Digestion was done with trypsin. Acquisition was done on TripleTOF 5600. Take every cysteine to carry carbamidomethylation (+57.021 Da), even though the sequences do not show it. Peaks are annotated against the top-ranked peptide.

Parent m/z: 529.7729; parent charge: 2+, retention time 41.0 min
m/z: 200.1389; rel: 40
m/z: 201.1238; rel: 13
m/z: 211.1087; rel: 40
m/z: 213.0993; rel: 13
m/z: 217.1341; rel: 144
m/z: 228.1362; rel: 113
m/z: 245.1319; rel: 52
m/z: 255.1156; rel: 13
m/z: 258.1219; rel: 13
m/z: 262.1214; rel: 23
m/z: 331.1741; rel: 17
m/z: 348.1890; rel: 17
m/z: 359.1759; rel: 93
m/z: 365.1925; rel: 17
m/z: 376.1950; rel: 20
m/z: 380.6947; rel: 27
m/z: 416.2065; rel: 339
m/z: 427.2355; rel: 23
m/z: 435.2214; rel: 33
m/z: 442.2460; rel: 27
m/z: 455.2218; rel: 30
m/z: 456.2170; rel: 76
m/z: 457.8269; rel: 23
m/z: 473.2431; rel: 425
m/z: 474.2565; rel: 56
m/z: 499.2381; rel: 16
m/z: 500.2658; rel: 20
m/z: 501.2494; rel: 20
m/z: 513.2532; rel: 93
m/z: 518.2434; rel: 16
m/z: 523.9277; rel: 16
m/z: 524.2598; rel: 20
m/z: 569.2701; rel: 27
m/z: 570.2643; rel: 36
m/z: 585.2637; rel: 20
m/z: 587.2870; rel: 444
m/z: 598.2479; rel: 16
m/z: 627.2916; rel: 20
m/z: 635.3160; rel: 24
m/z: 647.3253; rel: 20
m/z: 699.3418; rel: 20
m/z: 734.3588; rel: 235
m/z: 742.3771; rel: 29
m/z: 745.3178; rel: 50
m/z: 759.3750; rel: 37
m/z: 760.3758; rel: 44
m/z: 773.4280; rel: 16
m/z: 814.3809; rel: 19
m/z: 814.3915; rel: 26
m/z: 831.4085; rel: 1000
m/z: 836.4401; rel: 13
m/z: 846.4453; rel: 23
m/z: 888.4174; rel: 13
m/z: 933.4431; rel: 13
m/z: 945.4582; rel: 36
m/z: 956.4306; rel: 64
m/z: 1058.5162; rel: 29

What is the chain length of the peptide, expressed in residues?
9 residues in total.

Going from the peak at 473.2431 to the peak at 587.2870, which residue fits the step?
The gap amounts to 114.0439; the matching residue is asparagine (N) at residue mass 114.0429.

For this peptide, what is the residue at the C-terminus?
R (arginine).

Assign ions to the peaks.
{"376.1950": "y3+", "473.2431": "y4+", "587.2870": "y5+", "734.3588": "y6+", "831.4085": "y7+", "416.2065": "y7++", "945.4582": "y8+", "228.1362": "b2+", "456.2170": "y4-NH3+", "570.2643": "y5-NH3+", "359.1759": "y6-NH3++", "814.3809": "y7-NH3+", "211.1087": "b2-NH3+", "455.2218": "b4-NH3+", "569.2701": "b5-NH3+", "200.1389": "a2+"}

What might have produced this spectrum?
#1 LNPFNPSNR, firm

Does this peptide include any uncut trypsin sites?
There are none.

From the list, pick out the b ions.
b2.

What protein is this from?
Collagen alpha-1(XII) chain (LOC110498058, A0A8C7NZF2), residues 2241 to 2249.

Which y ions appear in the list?
y3, y4, y5, y6, y7 and y8.